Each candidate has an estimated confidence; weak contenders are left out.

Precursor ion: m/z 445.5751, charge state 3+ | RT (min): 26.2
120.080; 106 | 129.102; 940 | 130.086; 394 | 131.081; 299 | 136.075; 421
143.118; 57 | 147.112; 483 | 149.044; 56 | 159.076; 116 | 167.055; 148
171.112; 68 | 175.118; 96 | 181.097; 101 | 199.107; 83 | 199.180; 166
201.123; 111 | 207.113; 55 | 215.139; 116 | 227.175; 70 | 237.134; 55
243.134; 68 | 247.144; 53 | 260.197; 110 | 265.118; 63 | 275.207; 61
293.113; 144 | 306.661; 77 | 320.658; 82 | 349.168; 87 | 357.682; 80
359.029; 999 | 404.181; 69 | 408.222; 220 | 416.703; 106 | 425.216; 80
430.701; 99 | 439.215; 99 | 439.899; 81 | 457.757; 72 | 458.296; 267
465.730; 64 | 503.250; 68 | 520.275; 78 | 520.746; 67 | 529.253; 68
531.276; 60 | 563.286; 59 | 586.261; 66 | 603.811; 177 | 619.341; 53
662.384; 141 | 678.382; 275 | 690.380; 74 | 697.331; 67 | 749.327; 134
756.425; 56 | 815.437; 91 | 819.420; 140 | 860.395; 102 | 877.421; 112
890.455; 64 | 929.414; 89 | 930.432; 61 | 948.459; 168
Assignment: REQGVSGYPTIK [70%]; other [30%]
Precursor neutral mass: 1333.703 Da
What each peak is: 147.112 (y1), 260.197 (y2), 458.296 (y4), 678.382 (y6), 357.682 (b7(2+)), 877.421 (b8), 439.215 (b8(2+)), 129.102 (y1-H2O), 130.086 (y1-NH3), 320.658 (b6-NH3(2+)), 697.331 (b7-NH3), 349.168 (b7-NH3(2+)), 860.395 (b8-NH3), 430.701 (b8-NH3(2+)), 529.253 (b10-H2O(2+)), 439.899 (parent-NH3(3+)), 136.075 (immonium Y)

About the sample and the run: The digesting enzyme was trypsin. The instrument in this experiment was Orbitrap Fusion Lumos.